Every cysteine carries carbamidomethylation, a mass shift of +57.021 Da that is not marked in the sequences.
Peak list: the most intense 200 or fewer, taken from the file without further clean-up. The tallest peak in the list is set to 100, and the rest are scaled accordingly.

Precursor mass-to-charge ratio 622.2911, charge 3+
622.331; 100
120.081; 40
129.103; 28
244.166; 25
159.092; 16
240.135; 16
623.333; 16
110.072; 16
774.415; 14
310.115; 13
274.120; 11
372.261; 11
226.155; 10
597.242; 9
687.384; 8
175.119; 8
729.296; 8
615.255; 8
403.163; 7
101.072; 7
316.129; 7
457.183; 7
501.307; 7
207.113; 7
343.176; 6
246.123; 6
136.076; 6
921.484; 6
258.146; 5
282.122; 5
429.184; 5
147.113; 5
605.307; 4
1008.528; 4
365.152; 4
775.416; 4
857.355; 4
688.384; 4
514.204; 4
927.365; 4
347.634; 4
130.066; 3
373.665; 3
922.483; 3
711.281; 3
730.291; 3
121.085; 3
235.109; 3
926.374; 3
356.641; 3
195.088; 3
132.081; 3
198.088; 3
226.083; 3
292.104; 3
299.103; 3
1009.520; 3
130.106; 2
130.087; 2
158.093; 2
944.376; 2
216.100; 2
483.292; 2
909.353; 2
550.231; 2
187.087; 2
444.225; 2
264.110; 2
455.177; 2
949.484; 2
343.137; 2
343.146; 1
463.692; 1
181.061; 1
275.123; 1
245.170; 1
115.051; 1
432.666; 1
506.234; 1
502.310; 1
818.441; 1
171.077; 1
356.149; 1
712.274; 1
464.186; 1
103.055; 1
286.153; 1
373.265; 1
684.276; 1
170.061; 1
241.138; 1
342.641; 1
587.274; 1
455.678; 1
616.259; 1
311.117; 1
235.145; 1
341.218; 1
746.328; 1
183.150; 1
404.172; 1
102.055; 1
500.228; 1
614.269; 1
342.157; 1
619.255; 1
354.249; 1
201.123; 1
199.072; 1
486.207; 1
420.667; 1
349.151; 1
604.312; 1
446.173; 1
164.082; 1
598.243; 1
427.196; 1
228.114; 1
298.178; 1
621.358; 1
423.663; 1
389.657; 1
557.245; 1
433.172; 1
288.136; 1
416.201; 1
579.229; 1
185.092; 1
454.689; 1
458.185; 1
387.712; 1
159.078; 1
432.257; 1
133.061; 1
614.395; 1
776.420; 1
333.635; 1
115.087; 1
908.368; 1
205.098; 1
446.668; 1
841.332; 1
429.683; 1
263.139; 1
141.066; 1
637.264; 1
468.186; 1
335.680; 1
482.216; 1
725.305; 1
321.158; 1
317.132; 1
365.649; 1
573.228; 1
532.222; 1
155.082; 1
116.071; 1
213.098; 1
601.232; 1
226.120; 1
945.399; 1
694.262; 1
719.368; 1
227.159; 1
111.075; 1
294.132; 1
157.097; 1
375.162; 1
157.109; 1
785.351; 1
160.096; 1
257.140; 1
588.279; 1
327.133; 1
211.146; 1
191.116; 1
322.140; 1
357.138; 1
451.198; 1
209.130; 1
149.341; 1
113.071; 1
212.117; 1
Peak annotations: 147.113 -> y1+ +K, 244.166 -> y2+ +P, 372.261 -> y3+ +K, 501.307 -> y4+ +E, 687.384 -> y5+ +W, 774.415 -> y6+ +S, 387.712 -> y6++, 921.484 -> y7+ +F, 310.115 -> b3+ +N(+0.98)GH, 457.183 -> b4+ +F, 514.204 -> b5+ +G, 615.255 -> b6+ +T, 729.296 -> b7+ +N, 365.152 -> b7++, 857.355 -> b8+ +Q, 429.184 -> b8++, 129.103 -> y1-H2O+, 130.087 -> y1-NH3+, 226.155 -> y2-H2O+, 354.249 -> y3-H2O+, 483.292 -> y4-H2O+, 335.680 -> y5-NH3++, 292.104 -> b3-H2O+, 597.242 -> b6-H2O+, 711.281 -> b7-H2O+, 712.274 -> b7-NH3+, 356.149 -> b7-H2O++, 356.641 -> b7-NH3++, 420.667 -> b8-NH3++, 926.374 -> b9-H2O+, 927.365 -> b9-NH3+, 463.692 -> b9-H2O++, 464.186 -> b9-NH3++, 282.122 -> a3+, 486.207 -> a5+, 141.066 -> int GT-H2O, 159.078 -> int GT, 195.088 -> int GH, 198.088 -> int TN-H2O, 205.098 -> int FG, 207.113 -> int SF-CO, 216.100 -> int TN, 235.109 -> int SF, 240.135 -> int EK-H2O, 246.123 -> int SW-CO, 258.146 -> int EK, 274.120 -> int SW, 288.136 -> int WE-CO, 316.129 -> int WE, 322.140 -> int SFS, 342.157 -> int GHF, 403.163 -> int SWE, 444.225 -> int WEK, 550.231 -> int FSWE, 101.072 -> immonium Q, 102.055 -> immonium E, 110.072 -> immonium H, 120.081 -> immonium F, 159.092 -> immonium W, 111.075 -> immonium H iso1, 121.085 -> immonium F iso1, 130.106 -> y1-H2O+ iso1, 160.096 -> immonium W iso1, 227.159 -> y2-H2O+ iso1, 241.138 -> int EK-H2O iso1, 245.170 -> y2+ iso1, 275.123 -> int SW iso1, 311.117 -> b3+ iso1, 317.132 -> int WE iso1, 373.265 -> y3+ iso1, 429.683 -> b8++ iso1, 458.185 -> b4+ iso1, 502.310 -> y4+ iso1, 598.243 -> b6-H2O+ iso1, 616.259 -> b6+ iso1, 688.384 -> y5+ iso1, 775.416 -> y6+ iso1, 776.420 -> y6+ iso2, 922.483 -> y7+ iso1
Proposed peptide: N(+0.98)GHFGTNQSFSWEKPK
Chance of being right: 98%
Alternative assignments: none in contention
Monoisotopic mass: 1863.8540 Da
Mass error: -1.4 ppm
Bond coverage: 13 of 15
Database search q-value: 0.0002
Protein's organism: Neurospora crassa
Measured neutral mass: 1863.851 Da

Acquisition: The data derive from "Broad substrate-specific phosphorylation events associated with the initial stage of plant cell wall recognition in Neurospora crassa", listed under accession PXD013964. Source species: Neurospora crassa. Sample conditions: strain: FGSC 2489; genotype: wild type; medium: Vogel's salts, pre-grown on 2% sucrose; treatment: D-galacturonic acid + L-rhamnose; dose: 1 mM each; time: 2 minute. Proteins were digested with trypsin. The experiment used Q Exactive as its mass spectrometer.